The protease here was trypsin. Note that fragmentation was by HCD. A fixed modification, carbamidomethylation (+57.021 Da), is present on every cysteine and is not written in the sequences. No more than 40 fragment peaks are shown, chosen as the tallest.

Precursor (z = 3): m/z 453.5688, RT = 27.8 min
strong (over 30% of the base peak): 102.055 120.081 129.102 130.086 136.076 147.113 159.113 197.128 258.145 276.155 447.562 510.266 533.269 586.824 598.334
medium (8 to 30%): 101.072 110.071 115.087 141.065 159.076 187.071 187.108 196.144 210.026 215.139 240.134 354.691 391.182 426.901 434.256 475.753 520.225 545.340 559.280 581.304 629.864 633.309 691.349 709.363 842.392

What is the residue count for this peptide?
11 residues long.

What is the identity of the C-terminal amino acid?
It is lysine (K).

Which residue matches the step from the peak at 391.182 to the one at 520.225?
The gap equals 129.043 and corresponds to glutamate (E), which has a residue mass of 129.043.

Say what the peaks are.
101.072,a1
102.055,E immonium
129.102,y1-H2O
130.086,y1-NH3
147.113,y1
258.145,y2-H2O
276.155,y2
354.691,b6-H2O^2
391.182,y3
447.562,parent-H2O^3
475.753,b8-H2O^2
510.266,b4-NH3
520.225,y4
533.269,b9-H2O^2
559.280,y9^2
581.304,b5-NH3
598.334,b5
633.309,y5
709.363,b6-NH3

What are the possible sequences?
QLERAQLEN[+0.9840]EK
Assignment confidence: 99%

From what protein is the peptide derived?
Radixin (RDX, P35241), residues 317 to 327.

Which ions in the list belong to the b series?
b5.